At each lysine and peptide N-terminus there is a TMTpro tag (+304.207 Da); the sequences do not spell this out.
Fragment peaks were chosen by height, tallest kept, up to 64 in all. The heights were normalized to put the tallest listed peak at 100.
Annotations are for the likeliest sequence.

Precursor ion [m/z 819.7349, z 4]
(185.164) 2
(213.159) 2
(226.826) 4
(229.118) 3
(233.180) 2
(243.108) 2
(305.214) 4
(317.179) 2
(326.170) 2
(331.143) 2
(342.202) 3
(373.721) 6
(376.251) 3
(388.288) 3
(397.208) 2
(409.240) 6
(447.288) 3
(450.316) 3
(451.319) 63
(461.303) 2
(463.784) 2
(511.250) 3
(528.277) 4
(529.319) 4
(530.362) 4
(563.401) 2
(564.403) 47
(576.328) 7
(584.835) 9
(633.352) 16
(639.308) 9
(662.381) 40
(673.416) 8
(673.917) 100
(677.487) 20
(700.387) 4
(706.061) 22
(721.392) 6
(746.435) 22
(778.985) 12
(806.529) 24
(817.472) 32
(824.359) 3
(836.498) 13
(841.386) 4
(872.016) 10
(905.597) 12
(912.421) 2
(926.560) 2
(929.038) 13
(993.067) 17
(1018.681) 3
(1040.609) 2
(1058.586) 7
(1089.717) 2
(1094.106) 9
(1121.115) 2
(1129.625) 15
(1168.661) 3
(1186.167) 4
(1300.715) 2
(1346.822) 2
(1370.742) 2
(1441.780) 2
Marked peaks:
m/z 185.164: int. LV-CO
m/z 213.159: int. LV
m/z 229.118: int. LD
m/z 243.108: int. NQ
m/z 305.214: intact tag
m/z 326.170: int. PLD
m/z 331.143: int. QMA
m/z 342.202: int. LVE
m/z 376.251: b(1)
m/z 397.208: int. PLDA
m/z 447.288: b(2)
m/z 451.319: y(1)
m/z 511.250: int. PLDAN
m/z 530.362: int. PK
m/z 564.403: y(2)
m/z 576.328: b(3)
m/z 633.352: b(4)
m/z 639.308: int. PLDANQ
m/z 673.917: b(8)^2
m/z 677.487: y(3)
m/z 746.435: b(5)
m/z 778.985: b(10)^2
m/z 806.529: y(4)
m/z 817.472: b(6)
m/z 836.498: b(11)^2
m/z 872.016: b(12)^2
m/z 905.597: y(5)
m/z 926.560: int. PKPLDA
m/z 929.038: b(13)^2
m/z 993.067: b(14)^2
m/z 1018.681: y(6)
m/z 1058.586: b(15)^2
m/z 1089.717: y(7)
m/z 1094.106: b(16)^2
m/z 1121.115: b(17)-NH3^2
m/z 1129.625: b(17)^2
m/z 1186.167: b(18)^2
m/z 1346.822: b(8)
Candidate: AAEGIAPKPLDANQMAALVELLK [0.99]
Calculated mass: 3274.9145 Da
Bond coverage: 20 of 22
Measured neutral mass: 3274.910 Da
Order not fixed by the main ion series: P7-K8, P9-L10

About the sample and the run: Proteolysis: trypsin. Recorded on Orbitrap Fusion Lumos.